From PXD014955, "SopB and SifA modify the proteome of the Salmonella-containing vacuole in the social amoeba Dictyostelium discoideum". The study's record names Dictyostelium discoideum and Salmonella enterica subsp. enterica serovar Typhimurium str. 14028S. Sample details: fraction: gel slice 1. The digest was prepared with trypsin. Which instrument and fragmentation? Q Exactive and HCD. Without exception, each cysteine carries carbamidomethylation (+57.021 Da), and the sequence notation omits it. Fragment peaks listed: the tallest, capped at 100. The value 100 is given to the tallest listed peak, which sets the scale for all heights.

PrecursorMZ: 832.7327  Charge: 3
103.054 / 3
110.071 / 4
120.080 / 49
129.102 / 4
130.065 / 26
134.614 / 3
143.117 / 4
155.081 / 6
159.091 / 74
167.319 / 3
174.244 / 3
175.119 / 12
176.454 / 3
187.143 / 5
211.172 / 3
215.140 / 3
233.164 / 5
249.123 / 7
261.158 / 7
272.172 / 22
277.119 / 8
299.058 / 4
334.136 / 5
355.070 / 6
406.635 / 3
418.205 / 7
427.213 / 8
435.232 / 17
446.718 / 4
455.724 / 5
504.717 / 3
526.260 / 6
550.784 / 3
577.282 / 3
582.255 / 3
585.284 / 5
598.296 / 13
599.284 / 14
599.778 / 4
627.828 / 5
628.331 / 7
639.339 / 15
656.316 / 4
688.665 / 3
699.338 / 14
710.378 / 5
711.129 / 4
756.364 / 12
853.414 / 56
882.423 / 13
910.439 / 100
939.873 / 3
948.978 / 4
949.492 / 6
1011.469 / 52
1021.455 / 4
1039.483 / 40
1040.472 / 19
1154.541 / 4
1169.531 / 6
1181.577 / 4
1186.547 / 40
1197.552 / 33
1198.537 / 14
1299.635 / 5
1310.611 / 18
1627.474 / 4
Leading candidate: TTVSHIAGDEWLFEGPGTYYPR (prob. 0.99)
Modified residues: none
Elemental formula: C115H162N28O35
Error: +0.2 ppm
Intensity explained: 78%
Bond coverage: 16 of 21
Species: Dictyostelium discoideum
Neutral mass: 2495.176 Da
Ions assigned:
175.119 y1
272.172 y2
435.232 y3
598.296 y4
699.338 y5
756.364 y6
853.414 y7
427.213 y7(2+)
910.439 y8
455.724 y8(2+)
1039.483 y9
1186.547 y10
1299.635 y11
526.260 b5
639.339 b6
710.378 b7
882.423 b9
1011.469 b10
1197.552 b11
599.284 b11(2+)
418.205 y3-NH3
446.718 y8-H2O(2+)
1021.455 y9-H2O
1169.531 y10-NH3
155.081 int. GP
233.164 int. LF-CO
249.123 int. FE-CO
261.158 int. LF
277.119 int. FE
334.136 int. FEG
582.255 int. PGTYY
110.071 H immonium
120.080 F immonium
159.091 W immonium